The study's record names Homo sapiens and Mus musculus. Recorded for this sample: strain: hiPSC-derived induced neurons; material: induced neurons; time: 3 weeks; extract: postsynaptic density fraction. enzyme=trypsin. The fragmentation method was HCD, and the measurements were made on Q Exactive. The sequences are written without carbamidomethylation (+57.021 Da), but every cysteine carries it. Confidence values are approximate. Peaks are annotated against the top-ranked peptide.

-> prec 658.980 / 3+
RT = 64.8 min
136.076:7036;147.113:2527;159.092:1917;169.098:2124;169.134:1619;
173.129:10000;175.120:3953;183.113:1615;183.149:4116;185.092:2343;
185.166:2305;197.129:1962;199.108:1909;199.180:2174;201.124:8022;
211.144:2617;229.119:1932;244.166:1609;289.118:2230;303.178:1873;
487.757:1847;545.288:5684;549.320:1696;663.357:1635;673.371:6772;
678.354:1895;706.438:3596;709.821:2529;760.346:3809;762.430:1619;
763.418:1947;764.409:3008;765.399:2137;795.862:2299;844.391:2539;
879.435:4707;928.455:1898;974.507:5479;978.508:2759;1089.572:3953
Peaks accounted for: 147.113 -> y1 +K, 673.371 -> y6, 709.821 -> y11++, 760.346 -> y12++ +T, 795.862 -> y13++ +A, 844.391 -> y14++ +P, 201.124 -> b2 +SL, 183.113 -> b2-H2O, 173.129 -> a2, 159.092 -> immonium W
Leading candidate: SLSPATWDCFHPGLCVK [90%]
PTMs: only the fixed ones
Chemical formula: C88H131N23O25S2
Monoisotopic mass: 1973.9128 Da
Explained intensity: 33%
Cleavages seen: 7 of 16
Protein match: Protocadherin gamma-B6 (PCDHGB6, Q9Y5F9)